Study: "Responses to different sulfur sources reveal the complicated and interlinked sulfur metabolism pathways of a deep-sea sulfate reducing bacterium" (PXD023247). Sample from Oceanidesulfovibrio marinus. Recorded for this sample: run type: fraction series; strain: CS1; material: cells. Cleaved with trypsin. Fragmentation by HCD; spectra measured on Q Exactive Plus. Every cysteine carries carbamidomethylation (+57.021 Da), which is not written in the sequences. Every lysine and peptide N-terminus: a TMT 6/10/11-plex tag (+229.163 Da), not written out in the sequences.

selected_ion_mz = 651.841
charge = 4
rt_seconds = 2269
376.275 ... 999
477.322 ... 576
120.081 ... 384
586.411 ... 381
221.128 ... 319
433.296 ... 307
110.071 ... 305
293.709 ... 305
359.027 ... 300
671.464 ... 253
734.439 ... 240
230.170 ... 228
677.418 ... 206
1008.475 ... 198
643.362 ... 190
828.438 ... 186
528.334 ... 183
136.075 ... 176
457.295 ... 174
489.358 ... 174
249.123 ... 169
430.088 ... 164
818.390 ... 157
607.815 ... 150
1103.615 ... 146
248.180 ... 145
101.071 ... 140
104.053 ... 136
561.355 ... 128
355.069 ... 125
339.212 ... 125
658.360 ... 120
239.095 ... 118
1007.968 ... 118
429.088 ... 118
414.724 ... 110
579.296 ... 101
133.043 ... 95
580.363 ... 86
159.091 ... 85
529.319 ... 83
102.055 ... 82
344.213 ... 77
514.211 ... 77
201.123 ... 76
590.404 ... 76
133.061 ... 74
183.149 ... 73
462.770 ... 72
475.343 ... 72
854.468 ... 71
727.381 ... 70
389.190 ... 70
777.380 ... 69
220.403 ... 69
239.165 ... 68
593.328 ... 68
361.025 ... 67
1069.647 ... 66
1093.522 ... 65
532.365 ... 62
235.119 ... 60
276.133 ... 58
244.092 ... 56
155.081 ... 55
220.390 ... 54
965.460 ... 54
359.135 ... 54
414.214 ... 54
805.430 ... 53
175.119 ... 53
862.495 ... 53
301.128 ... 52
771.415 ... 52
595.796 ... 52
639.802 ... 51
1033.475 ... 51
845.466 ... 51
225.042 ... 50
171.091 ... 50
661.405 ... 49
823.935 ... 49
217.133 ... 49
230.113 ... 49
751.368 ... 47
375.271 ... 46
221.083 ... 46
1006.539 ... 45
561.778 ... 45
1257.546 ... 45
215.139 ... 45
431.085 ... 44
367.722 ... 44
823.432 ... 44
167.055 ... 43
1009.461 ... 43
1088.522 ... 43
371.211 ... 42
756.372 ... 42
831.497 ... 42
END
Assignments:
  376.28 y1 +K
  477.32 y2 +T
  239.17 y2^2+
  590.40 y3 +L
  1103.62 y8
  823.43 y12^2+
  344.21 b1 +N
  457.30 b2 +L
  528.33 b3 +A
  643.36 b4 +D
  771.42 b5 +Q
  828.44 b6 +G
  1088.52 b8 +ME
  751.37 b11^2+ +IYH
  1007.97 b16^2+
  414.21 internal IYH
  514.21 internal PTAED
  101.07 immonium Q
  102.06 immonium E
  104.05 immonium M
  110.07 immonium H
  136.08 immonium Y
  230.17 intact tag
  823.94 y12^2+ isotope
  1008.48 b16^2+ isotope
First choice: NLADQGMEIYHPTAEDLTK
Probability correct: 0.99
Runners-up: nothing close
Formula: C108[13C]8H184N26[15N]2O37S
Monoisotopic mass: 2603.3307 Da
Intensity explained: 37%
Bond coverage: 12 of 18
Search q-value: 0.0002
Residues the ladder does not order: I9-H11, P12-D16